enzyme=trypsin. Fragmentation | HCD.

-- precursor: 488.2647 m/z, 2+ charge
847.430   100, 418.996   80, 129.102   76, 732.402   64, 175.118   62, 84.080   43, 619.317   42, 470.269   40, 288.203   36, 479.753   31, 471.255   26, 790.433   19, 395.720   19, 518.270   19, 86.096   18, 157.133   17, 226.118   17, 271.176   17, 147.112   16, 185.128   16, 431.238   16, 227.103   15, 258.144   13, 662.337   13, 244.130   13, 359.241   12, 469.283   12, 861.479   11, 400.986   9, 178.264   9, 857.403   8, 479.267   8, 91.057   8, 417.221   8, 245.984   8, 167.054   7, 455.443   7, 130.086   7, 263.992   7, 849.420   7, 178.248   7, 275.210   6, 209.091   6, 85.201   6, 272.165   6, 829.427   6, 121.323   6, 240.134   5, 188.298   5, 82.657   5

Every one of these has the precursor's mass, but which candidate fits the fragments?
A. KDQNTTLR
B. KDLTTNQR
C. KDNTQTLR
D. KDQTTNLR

The answer is B. Count of matched b and y ions: 5 for A, 7 for B, 5 for C and 5 for D.

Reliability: firm
Ions assigned: 84.080 = K-NH3 immonium | 86.096 = L/I immonium | 175.118 = y1 | 226.118 = b2-H2O | 227.103 = b2-NH3 | 244.130 = b2 | 417.221 = y3 | 479.753 = prec-NH3(2+) | 518.270 = y4 | 619.317 = y5 | 732.402 = y6 | 847.430 = y7